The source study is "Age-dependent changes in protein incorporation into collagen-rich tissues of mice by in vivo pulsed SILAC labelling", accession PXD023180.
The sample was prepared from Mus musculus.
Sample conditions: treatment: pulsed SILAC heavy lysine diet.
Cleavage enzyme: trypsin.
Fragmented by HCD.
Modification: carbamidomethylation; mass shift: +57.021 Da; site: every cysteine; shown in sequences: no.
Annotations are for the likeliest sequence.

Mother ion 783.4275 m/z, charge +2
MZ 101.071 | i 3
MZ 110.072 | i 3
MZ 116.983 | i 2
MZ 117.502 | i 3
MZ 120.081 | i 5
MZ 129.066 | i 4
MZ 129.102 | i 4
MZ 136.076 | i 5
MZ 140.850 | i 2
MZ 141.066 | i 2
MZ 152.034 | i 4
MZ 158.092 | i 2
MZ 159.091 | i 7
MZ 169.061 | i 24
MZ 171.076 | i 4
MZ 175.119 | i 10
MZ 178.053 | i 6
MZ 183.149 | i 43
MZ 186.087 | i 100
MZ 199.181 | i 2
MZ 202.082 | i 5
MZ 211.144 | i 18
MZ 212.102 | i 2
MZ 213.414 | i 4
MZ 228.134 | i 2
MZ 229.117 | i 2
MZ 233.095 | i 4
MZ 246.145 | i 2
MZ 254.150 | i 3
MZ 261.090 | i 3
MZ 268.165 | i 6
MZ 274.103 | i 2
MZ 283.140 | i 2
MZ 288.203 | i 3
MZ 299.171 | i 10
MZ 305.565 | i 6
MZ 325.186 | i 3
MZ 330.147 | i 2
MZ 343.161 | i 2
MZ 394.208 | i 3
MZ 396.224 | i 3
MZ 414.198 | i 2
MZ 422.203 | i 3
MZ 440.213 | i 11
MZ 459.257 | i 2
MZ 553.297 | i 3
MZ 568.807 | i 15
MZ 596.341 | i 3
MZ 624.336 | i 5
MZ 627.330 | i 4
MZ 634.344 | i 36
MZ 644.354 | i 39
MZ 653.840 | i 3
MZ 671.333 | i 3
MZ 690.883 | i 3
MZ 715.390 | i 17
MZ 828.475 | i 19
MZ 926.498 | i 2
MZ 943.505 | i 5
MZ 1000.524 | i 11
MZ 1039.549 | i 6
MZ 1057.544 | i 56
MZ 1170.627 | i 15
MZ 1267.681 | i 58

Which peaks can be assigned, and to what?
* 175.119 = y1
* 288.203 = y2
* 644.354 = y5
* 715.390 = y6
* 828.475 = y7
* 943.505 = y8
* 1000.524 = y9
* 1057.544 = y10
* 1170.627 = y11
* 1267.681 = y12
* 634.344 = y12 2+
* 690.883 = y13 2+
* 186.087 = b2
* 299.171 = b3
* 396.224 = b4
* 627.330 = y5-NH3
* 169.061 = b2-NH3
* 158.092 = a2
* 183.149 = int IP-CO
* 211.144 = int IP
* 228.134 = int LGG
* 229.117 = int DL
* 268.165 = int PLG
* 325.186 = int PLGG
* 343.161 = int LGGD
* 440.213 = int PLGGD
* 553.297 = int PLGGDL
* 101.071 = imm Q

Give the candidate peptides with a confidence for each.
1) GQIPLGGDLAPQMLR (prob. 99%)

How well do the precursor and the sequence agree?
theoretical_mz=783.4271; error=+0.6 ppm.

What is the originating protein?
Cartilage oligomeric matrix protein (Comp, Q9R0G6), residues 21 to 35 (not unique: other genes encoding it, 1).